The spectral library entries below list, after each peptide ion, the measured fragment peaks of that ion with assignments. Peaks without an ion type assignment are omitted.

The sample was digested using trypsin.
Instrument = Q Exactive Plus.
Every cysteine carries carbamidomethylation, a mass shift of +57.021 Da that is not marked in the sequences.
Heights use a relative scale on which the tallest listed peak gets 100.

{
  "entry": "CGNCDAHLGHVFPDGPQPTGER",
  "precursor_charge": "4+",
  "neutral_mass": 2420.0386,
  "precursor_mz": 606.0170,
  "mz": [175.1186, 213.0865, 226.1187, 270.1078, 283.1393, 361.1819, 417.1768, 462.2289, 495.2205, 541.2736, 542.2610, 553.1974, 559.2827, 687.3420, 767.3672, 784.3933, 841.4117, 928.3377, 956.4417, 1036.4730, 1053.4980, 1094.4243, 1122.4172, 1193.4926, 1204.4557, 1221.4849, 1350.5366, 1368.5621, 1580.6318, 1609.6555, 1619.6379, 1637.6484, 1734.7114],
  "intensity": [5.5, 2.4, 7.7, 8.3, 2.0, 3.0, 2.2, 7.0, 4.1, 3.7, 3.9, 3.6, 100.0, 3.9, 7.2, 10.6, 7.4, 2.3, 3.6, 8.0, 25.0, 14.7, 42.8, 15.7, 4.3, 21.1, 3.7, 8.8, 6.0, 3.4, 4.4, 27.9, 3.2],
  "label": ["y(1)", "int. PD", "int. PQ", "int. PDG", "int. GPQ", "y(3)", "int. FPDG", "y(4)", "int. PDGPQ", "y(5)-H2O", "y(5)-NH3", "b(10)-NH3++", "y(5)", "y(6)", "y(7)-NH3", "y(7)", "y(8)", "b(8)", "y(9)", "y(10)-NH3", "y(10)", "a(10)", "b(10)", "a(11)", "b(11)-NH3", "b(11)", "b(12)-H2O", "b(12)", "b(14)", "a(15)", "b(15)-H2O", "b(15)", "b(16)"]
}
Confidence in the match: 0.99

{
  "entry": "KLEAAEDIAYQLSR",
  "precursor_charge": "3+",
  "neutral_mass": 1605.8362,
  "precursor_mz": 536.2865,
  "mz": [136.0757, 175.1194, 177.1119, 201.1232, 229.1185, 245.1247, 262.1509, 292.1291, 371.2288, 375.2350, 442.2681, 483.2562, 485.2841, 486.2656, 503.2916, 513.3019, 642.3411, 666.3560, 719.3851, 737.3941, 757.3724, 852.4451, 870.4568, 941.4984],
  "intensity": [46.2, 14.3, 26.4, 9.5, 6.3, 4.6, 10.1, 7.9, 11.9, 29.9, 4.4, 3.8, 4.0, 8.2, 47.5, 11.2, 7.9, 95.9, 3.5, 63.3, 100.0, 3.6, 26.6, 14.8],
  "label": ["immonium Y", "y(1)", "b(3)-H2O++", "int. LS", "int. DI", "y(2)-NH3", "y(2)", "int. YQ", "b(3)", "y(3)", "b(4)", "y(8)++", "y(4)-H2O", "y(4)-NH3", "y(4)", "b(5)", "b(6)", "y(5)", "y(6)-H2O", "y(6)", "b(7)", "b(8)-H2O", "b(8)", "b(9)"]
}
Confidence in the match: 0.99

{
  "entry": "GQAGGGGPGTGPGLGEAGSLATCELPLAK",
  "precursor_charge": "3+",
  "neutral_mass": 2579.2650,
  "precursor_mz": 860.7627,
  "mz": [186.0875, 187.0711, 201.1242, 211.1449, 218.1500, 257.1241, 282.1808, 290.0804, 297.1192, 329.1838, 371.1624, 403.1671, 428.2860, 467.2036, 485.2086, 492.7635, 541.3707, 639.2947, 670.4176, 722.3226, 740.3267, 779.3398, 797.3523, 830.4399, 876.4012, 931.4932, 951.4456, 984.5118, 1002.5294, 1046.4878, 1064.5211, 1115.6108, 1241.6505, 1250.5901, 1259.6715, 1321.6227, 1447.6466, 1516.7612],
  "intensity": [10.1, 3.6, 5.5, 4.0, 9.7, 4.5, 6.9, 4.0, 3.9, 3.5, 3.8, 4.3, 100.0, 5.0, 4.9, 5.7, 9.6, 4.8, 9.8, 9.3, 12.5, 4.7, 7.9, 24.6, 4.3, 54.6, 5.3, 8.8, 68.7, 15.8, 10.7, 15.7, 5.7, 9.0, 30.6, 5.3, 12.9, 5.8],
  "label": ["b(2)", "int. GE", "y(2)-NH3", "int. LP", "y(2)", "b(3)", "int. PLA", "int. CE", "b(4)-NH3", "int. AGSL", "b(5)", "int. CEL", "y(4)", "b(7)-H2O", "b(7)", "y(9)-H2O++", "y(5)", "b(9)", "y(6)", "b(10)-H2O", "b(10)", "b(11)-H2O", "b(11)", "y(7)", "b(12)-H2O", "y(8)", "b(13)", "y(9)-H2O", "y(9)", "b(14)-H2O", "b(14)", "y(10)", "y(12)-H2O", "b(16)", "y(12)", "b(17)", "b(19)-H2O", "y(15)"]
}
Confidence in the match: 0.99

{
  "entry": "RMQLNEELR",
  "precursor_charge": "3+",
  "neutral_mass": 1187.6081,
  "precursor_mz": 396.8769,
  "mz": [84.0451, 86.0971, 87.0561, 101.0713, 102.0555, 104.0534, 112.0872, 175.1191, 208.6073, 288.1493, 288.2022, 388.2112, 416.2071, 417.2464, 501.2967, 528.2802, 529.2920, 546.2856, 643.3056, 660.3286],
  "intensity": [24.9, 100.0, 11.7, 13.3, 10.8, 4.5, 4.2, 26.6, 4.4, 25.1, 29.7, 6.4, 51.7, 8.0, 6.8, 4.2, 15.9, 19.2, 13.6, 14.6],
  "label": ["immonium E-H2O", "immonium L/I", "immonium N", "immonium Q", "immonium E", "immonium M", "immonium R-NH3", "y(1)", "b(3)++", "b(2)", "y(2)", "a(3)", "b(3)", "y(3)", "a(4)", "y(4)-H2O", "b(4)", "y(4)", "y(5)-NH3", "y(5)"]
}
Confidence in the match: 0.99

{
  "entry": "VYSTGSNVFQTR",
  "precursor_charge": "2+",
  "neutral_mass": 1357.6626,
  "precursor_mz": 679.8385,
  "mz": [101.0714, 136.0757, 158.0922, 161.0919, 171.0768, 175.1188, 189.0870, 235.1438, 251.1030, 263.1390, 276.1662, 332.1598, 350.1707, 375.1991, 404.2233, 433.2075, 551.2930, 650.3615, 764.4057, 851.4341, 891.4286, 908.4564, 991.4946, 1009.5048, 1078.5251, 1096.5365, 1241.5859, 1259.5948],
  "intensity": [3.6, 49.0, 1.5, 2.5, 2.7, 7.0, 2.8, 59.7, 3.7, 25.9, 5.7, 4.6, 5.9, 1.7, 8.3, 1.6, 27.7, 9.1, 11.1, 16.4, 1.6, 46.0, 6.9, 28.7, 10.5, 100.0, 3.6, 8.1],
  "label": ["immonium Q", "immonium Y", "y(1)-NH3", "int. ST-CO", "int. ST-H2O", "y(1)", "int. ST", "a(2)", "int. YS", "b(2)", "y(2)", "b(3)-H2O", "b(3)", "int. VFQ", "y(3)", "b(4)-H2O", "y(4)", "y(5)", "y(6)", "y(7)", "y(8)-NH3", "y(8)", "y(9)-H2O", "y(9)", "y(10)-H2O", "y(10)", "y(11)-H2O", "y(11)"]
}
Confidence in the match: 0.99

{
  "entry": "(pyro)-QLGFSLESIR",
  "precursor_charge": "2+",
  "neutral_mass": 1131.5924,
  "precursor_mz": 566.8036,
  "mz": [86.0968, 101.0711, 120.0809, 158.0921, 175.1184, 197.1279, 215.1390, 225.1234, 243.1337, 274.1162, 292.1270, 375.2340, 401.2193, 429.2143, 498.2329, 504.2760, 516.2410, 617.3601, 686.3879, 704.3914],
  "intensity": [40.2, 6.3, 94.2, 3.3, 15.2, 11.2, 10.9, 10.2, 8.2, 4.5, 4.2, 21.9, 16.6, 4.9, 8.0, 40.4, 7.3, 30.7, 5.6, 100.0],
  "label": ["immonium L/I", "immonium Q", "immonium F", "y(1)-NH3", "y(1)", "a(2)", "int. LE-CO", "b(2)", "int. LE", "int. GFS-H2O", "int. GFS", "y(3)", "a(4)", "b(4)", "b(5)-H2O", "y(4)", "b(5)", "y(5)", "y(6)-H2O", "y(6)"]
}
Confidence in the match: 0.99